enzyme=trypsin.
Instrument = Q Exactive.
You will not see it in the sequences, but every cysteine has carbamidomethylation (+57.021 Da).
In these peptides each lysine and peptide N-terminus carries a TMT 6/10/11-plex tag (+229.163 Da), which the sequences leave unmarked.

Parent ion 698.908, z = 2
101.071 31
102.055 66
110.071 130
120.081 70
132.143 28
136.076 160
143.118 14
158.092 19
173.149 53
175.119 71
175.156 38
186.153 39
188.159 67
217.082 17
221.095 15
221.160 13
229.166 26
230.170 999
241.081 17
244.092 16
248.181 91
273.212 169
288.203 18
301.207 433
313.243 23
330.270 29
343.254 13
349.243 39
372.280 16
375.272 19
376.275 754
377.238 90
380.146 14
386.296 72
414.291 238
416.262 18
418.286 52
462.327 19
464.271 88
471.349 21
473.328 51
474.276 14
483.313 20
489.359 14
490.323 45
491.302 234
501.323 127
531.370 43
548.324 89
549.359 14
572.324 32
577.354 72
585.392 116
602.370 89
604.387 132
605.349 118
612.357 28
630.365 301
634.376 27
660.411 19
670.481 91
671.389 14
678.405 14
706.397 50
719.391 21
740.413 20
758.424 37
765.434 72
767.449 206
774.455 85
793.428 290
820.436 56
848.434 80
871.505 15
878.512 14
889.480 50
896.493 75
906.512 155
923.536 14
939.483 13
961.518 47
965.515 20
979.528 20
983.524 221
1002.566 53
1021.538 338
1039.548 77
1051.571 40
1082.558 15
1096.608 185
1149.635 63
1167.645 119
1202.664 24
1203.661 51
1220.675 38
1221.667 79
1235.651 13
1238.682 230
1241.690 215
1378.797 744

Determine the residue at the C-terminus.
Residue: lysine (K).

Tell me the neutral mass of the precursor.
The neutral mass is 1395.801 Da, from (m/z − 1.00728) × 2.

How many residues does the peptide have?
8 residues in total.

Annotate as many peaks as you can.
y1	376.28
y2	491.30
y3	604.39
y4	767.45
y5	896.49
y6	983.52
y7	1096.61
b1	301.21
b2	414.29
b3	501.32
b4	630.37
b5	793.43
b6	906.51
b7	1021.54
y2-17	474.28
y6-18	965.52
b3-18	483.31
b4-18	612.36
a1	273.21
a2	386.30
a3	473.33
a4	602.37
a5	765.43
a6	878.51
int SE	217.08
int SEY	380.15
E immonium	102.06
Y immonium	136.08
cleaved tag	230.17

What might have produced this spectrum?
ALSEYIDK
Probability correct: 0.99

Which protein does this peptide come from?
HTH-type transcriptional regulator SarX (sarX, Q99VV3), residues 18 to 25.

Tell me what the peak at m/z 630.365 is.
At m/z 630.365 the ion is b4, which denotes the first 4 residues (ALSE), charge 1+.

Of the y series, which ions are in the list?
y1, y2, y3, y4, y5, y6 and y7.

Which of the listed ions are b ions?
b1, b2, b3, b4, b5, b6 and b7.